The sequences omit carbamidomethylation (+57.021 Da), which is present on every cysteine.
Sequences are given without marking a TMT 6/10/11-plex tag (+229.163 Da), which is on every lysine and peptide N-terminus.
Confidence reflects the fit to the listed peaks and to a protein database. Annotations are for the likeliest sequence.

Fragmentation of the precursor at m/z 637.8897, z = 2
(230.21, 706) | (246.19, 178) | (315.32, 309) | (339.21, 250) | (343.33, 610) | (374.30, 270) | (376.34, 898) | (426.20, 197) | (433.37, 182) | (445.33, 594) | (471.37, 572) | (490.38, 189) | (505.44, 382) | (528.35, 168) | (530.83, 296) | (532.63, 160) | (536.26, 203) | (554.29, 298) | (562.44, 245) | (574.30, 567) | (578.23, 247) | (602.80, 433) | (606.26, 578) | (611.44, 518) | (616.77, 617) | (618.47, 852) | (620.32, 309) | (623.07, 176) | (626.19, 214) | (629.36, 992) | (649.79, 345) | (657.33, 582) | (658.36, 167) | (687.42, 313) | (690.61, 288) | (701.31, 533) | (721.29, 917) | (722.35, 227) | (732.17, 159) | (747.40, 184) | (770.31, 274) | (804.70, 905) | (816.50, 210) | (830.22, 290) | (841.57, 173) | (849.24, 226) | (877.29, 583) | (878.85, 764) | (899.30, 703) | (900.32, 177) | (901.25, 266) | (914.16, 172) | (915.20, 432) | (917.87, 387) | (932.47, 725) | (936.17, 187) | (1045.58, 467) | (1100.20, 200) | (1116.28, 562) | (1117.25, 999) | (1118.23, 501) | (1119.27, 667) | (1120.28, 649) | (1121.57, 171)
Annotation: 376.34 [y1 +K] | 505.44 [y2 +E] | 618.47 [y3 +L] | 747.40 [y4 +E] | 374.30 [y4²⁺] | 804.70 [y5 +G] | 932.47 [y6 +Q] | 343.33 [b1 +I] | 471.37 [b2 +Q] | 528.35 [b3 +G] | 657.33 [b4 +E] | 315.32 [a1] | 629.36 [prec-H2O²⁺] | 658.36 [b4 isotope]
Candidate: IQGELEK, about even, 50% or LQGELEK, about even, 50%

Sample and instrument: The sample material stems from Homo sapiens. Sample conditions: run type: fraction series; material: hiPSC-derived pancreatic endocrine cells and adult pancreatic islets (mixed in TMT pool); extract: basic pH reversed-phase peptide fraction. Protein digestion was performed with trypsin. The measurements used Orbitrap Fusion as the mass spectrometer and CID for fragmentation. Fragment masses are of low resolution, good to about 0.5 m/z.